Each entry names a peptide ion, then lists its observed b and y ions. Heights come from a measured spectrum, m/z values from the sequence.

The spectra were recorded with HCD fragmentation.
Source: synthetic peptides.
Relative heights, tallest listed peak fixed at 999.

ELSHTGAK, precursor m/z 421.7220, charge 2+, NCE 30
147.113 330 y1
218.150 80 y2
243.134 100 b2
257.143 170 y5^2
275.171 230 y3
300.659 310 y6^2
357.201 150 y7^2
376.219 519 y4
467.225 30 b4
513.278 240 y5
600.310 999 y6
625.294 10 b6
696.331 120 b7
713.394 90 y7

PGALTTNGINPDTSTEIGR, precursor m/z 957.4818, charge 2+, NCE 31
155.081 81 b2
175.119 81 y1
226.119 540 b3
232.140 162 y2
339.203 270 b4
345.224 81 y3
440.250 108 b5
474.267 27 y4
541.298 27 b6
575.315 54 y5
655.341 108 b7
662.347 108 y6
763.394 405 y7
825.446 189 b9
878.421 81 y8
939.489 297 b10
975.474 999 y9
1089.517 729 y10
1202.601 162 y11
1259.623 270 y12
1474.713 189 y14
1575.761 135 y15

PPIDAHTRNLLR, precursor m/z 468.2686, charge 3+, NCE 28
175.119 80 y1
316.164 100 b6^2
423.224 30 b4
455.272 10 y7^2
490.791 180 y8^2
548.305 180 y9^2
558.301 10 b10^2
604.847 190 y10^2
614.844 20 b11^2
653.373 999 y11^2

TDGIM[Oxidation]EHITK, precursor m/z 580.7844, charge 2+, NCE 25
147.113 120 y1
217.082 240 b2
248.160 280 y2
274.103 220 b3
361.245 100 y3
387.187 80 b4
387.694 40 y6^2
444.236 30 y7^2
472.747 999 y8^2
498.303 100 y4
530.261 260 y9^2
534.223 20 b5
627.346 150 y5
663.265 20 b6
774.381 460 y6
800.324 70 b7
887.466 50 y7
913.408 150 b8
944.487 310 y8
1014.456 100 b9
1059.514 30 y9

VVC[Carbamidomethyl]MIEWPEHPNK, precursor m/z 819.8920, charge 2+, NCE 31
147.113 50 y1
199.144 180 b2
261.156 80 y2
358.208 509 y3
359.175 779 b3
454.225 10 y7^2
490.215 170 b4
495.267 230 y4
575.288 30 y9^2
603.299 70 b5
624.310 50 y5
640.808 10 y10^2
720.824 100 y11^2
721.363 999 y6
732.342 70 b6
770.358 30 y12^2
907.442 569 y7
918.421 40 b7
1036.485 509 y8
1149.569 430 y9
1280.609 260 y10
1281.575 50 b10
1440.640 250 y11

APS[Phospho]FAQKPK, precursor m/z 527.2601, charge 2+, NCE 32
147.113 240 y1
169.097 480 b2
244.166 999 y2
286.182 40 y5^2
336.096 160 b3
359.716 70 y6^2
372.261 380 y3
491.742 589 y8^2
500.319 350 y4
554.201 90 b5
571.356 659 y5
682.260 90 b6
718.425 789 y6
810.355 120 b7
885.423 300 y7